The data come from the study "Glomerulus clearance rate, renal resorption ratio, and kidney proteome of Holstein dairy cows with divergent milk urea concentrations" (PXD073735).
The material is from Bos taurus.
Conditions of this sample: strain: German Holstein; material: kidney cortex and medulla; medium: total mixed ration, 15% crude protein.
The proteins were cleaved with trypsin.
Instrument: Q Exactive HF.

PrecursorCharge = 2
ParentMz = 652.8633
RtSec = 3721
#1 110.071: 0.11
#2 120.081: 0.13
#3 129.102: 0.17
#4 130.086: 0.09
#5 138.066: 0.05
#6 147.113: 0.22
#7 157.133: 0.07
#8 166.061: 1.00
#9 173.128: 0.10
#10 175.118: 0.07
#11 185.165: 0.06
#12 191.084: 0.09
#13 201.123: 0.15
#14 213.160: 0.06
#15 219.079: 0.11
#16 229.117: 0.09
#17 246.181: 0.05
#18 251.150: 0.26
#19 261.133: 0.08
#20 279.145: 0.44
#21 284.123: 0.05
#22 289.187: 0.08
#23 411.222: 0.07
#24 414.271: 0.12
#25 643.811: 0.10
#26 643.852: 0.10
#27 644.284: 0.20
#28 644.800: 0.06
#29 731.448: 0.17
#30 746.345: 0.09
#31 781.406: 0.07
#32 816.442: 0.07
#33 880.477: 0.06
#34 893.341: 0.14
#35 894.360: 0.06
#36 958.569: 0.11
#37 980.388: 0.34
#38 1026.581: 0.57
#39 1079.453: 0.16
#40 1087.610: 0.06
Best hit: (+27.99)-HLPLAELQEVK
Confidence in the match: fairly high, 90%
Modified residues: formylation on the N-terminus; Precursor error: -1.2 ppm; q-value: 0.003; Source protein: Beta-ureidopropionase 1 (UPB1, A0A3Q1MFR9); Location: 16-26
Assignments: immonium H (110.071) | y(1)-H2O (129.102) | y(1)-NH3 (130.086) | a(1) (138.066) | y(1) (147.113) | b(1) (166.061) | internal-EV-CO (201.123) | internal-EV (229.117) | y(2) (246.181) | a(2) (251.150) | b(2)-H2O (261.133) | b(2) (279.145) | internal-PLAE (411.222) | parent-H2O 2+ (643.852) | y(7) (816.442) | y(9) (1026.581)